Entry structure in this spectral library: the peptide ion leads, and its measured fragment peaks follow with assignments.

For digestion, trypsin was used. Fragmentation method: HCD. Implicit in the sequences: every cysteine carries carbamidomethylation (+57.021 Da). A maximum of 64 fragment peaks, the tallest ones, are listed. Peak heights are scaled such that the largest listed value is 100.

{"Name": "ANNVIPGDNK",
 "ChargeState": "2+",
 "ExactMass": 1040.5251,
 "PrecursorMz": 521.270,
 "m_z": [84.045,84.081,86.097,87.056,88.040,101.072,102.055,110.072,120.081,129.103,130.087,136.076,141.066,147.113,158.093,169.062,175.119,183.112,186.088,186.124,187.071,193.097,214.119,226.119,229.093,244.129,244.165,253.093,261.156,262.118,270.108,272.135,277.119,283.105,299.062,300.131,301.059,328.164,337.151,354.177,356.155,370.688,371.203,376.183,382.170,384.151,385.135,399.200,402.162,433.204,450.236,467.263,498.240,512.244,513.231,530.258,584.312,625.330,643.341,740.365,741.380,742.397,789.427,856.450],
 "RelativeIntensity": [10.6,12.6,25.9,17.3,2.9,6.0,8.7,19.3,49.8,16.8,5.8,6.1,11.2,9.5,5.0,13.3,6.9,2.8,42.1,10.8,3.8,3.0,9.9,4.3,6.4,3.2,3.4,4.3,20.6,2.8,7.9,5.5,4.4,10.6,5.6,31.0,4.8,5.9,15.4,10.5,3.5,12.1,13.7,4.5,5.4,9.9,10.2,13.4,8.6,7.8,5.7,5.8,3.2,8.6,9.6,100.0,2.9,4.8,34.6,4.4,5.1,4.0,4.8,3.8],
 "annotation": ["","imm. K-17","imm. L/I","imm. N","imm. D","","","","","y(1)-18","y(1)-17","","","y(1)","a(2)","b(2)-17","","","b(2)","internal NV-28","","","internal NV","","internal NN","y(2)-17","","","y(2)","","internal PGD","a(3)","","b(3)-17","","b(3)","","internal NNV","","","","","a(4)","y(3)","b(4)-17","internal PGDN","","b(4)","","y(4)","","","","y(5)-18","y(5)-17","y(5)","","y(6)-18","y(6)","","","","","y(8)"]}
P(correct): 0.99